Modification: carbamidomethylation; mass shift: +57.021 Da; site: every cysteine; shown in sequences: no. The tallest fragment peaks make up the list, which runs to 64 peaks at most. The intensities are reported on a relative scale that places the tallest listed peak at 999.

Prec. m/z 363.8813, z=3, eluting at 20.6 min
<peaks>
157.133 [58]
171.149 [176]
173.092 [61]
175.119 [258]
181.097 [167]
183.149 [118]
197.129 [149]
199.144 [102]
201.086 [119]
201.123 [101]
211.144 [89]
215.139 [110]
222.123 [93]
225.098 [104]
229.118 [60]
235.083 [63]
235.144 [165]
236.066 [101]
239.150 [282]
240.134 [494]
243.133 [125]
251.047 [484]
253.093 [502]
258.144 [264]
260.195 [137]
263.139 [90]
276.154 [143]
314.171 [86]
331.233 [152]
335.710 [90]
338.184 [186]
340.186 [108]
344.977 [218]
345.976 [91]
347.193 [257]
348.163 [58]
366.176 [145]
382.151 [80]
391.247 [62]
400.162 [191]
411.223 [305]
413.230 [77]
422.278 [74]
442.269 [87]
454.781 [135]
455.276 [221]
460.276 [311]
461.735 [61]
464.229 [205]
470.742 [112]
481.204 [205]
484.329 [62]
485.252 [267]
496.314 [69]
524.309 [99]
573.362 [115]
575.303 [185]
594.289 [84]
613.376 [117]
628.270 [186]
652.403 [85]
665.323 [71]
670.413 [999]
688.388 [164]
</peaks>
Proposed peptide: YQKPLEALK (0.99)
Modified residues: none
Molecular formula: C51H84N12O14
Bond coverage: 5 of 8
Order not fixed by the main ion series: Y1-K3, L8-K9
Explained peaks: 260.195 is y_2, 331.233 is y_3, 460.276 is y_4, 573.362 is y_5, 670.413 is y_6, 335.710 is y_6(2+), 442.269 is y_4-H2O, 652.403 is y_6-H2O, 391.247 is y_7-NH3(2+), 454.781 is y_8-H2O(2+), 455.276 is y_8-NH3(2+), 314.171 is internal-LEA, 340.186 is internal-PLE, 411.223 is internal-PLEA, 524.309 is internal-PLEAL
Probable co-eluting peptide: FDHIDLAEK, 3+, precursor 363.19. Ions: 276.154 is y_2, 347.193 is y_3, 400.162 is b_3, 575.303 is y_5, 628.270 is b_5, 688.388 is y_6

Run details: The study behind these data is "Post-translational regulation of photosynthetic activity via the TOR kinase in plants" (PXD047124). Sampled organism(s): Nicotiana benthamiana. Experimental condition: material: leaf; treatment: biotin labelling; time: 30 min; extract: streptavidin enrichment of biotinylated proteins. Digest: trypsin. Recorded with HCD fragmentation (instrument: Q Exactive).